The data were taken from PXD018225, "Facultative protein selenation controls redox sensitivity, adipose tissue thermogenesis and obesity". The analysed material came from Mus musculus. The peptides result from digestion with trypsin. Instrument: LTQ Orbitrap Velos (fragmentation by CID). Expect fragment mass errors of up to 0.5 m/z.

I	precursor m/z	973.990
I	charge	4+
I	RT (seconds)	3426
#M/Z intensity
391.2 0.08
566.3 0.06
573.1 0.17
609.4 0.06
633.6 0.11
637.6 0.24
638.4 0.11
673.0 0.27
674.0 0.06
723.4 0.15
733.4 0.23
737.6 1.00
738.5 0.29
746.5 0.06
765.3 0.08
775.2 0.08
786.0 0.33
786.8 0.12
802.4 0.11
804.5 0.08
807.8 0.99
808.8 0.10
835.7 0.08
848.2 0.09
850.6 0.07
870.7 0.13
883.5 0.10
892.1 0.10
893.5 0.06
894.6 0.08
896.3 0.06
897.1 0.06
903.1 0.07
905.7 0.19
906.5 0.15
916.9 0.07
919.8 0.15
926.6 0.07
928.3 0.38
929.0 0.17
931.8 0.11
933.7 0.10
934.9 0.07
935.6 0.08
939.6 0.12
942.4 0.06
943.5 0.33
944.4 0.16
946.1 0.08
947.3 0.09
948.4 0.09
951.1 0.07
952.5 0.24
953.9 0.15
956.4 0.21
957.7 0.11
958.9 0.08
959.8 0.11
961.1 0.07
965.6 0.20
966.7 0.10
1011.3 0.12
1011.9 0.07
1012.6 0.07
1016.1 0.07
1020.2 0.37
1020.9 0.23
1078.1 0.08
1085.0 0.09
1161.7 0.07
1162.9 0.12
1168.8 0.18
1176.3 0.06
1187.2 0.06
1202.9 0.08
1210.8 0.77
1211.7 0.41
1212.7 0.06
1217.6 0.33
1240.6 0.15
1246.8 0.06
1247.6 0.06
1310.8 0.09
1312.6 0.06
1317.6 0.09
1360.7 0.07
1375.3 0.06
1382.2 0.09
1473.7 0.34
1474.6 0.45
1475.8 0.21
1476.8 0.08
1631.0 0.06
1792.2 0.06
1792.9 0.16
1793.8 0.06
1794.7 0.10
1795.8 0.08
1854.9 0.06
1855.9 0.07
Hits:
1. (tmt)-K(tmt)C(nem)EAEEAEPPAATQPQTSETQISHLLESER | 99%
Mods: a TMT 6/10/11-plex tag on the N-terminus, a TMT 6/10/11-plex tag on K1 and N-ethylmaleimide on C2 | Calculated mass: 3891.9202 Da | Share of listed intensity explained: 46% | Cleavages seen: 14 of 29 | Protein match: Apoptotic chromatin condensation inducer in the nucleus (Acin1, Q9JIX8) | Position in protein: 732-761 | Species: Mus musculus | Measured neutral mass: 3891.931 Da
Interpreted peaks: y3 (391.2), y6 (746.5), y7 (883.5), y11 (1312.6), y16 (1854.9), y16^2+ (928.3), y19^2+ (1078.1), y21^3+ (775.2), y22^2+ (1210.8), y22^3+ (807.8), y23^3+ (850.6), y24^2+ (1310.8), y25^2+ (1375.3), b5^2+ (573.1), b6^2+ (637.6), b7^2+ (673.0), b8 (1473.7), b8^2+ (737.6), b9^2+ (786.0), b12^2+ (905.7), b14^2+ (1020.2), b25^2+ (1631.0), b29^3+ (1240.6), y8-H2O (952.5), b3-H2O (926.6), b12-NH3 (1792.9), b18-H2O^2+ (1217.6), b12-NH3 iso1 (1793.8), y16 iso1 (1855.9)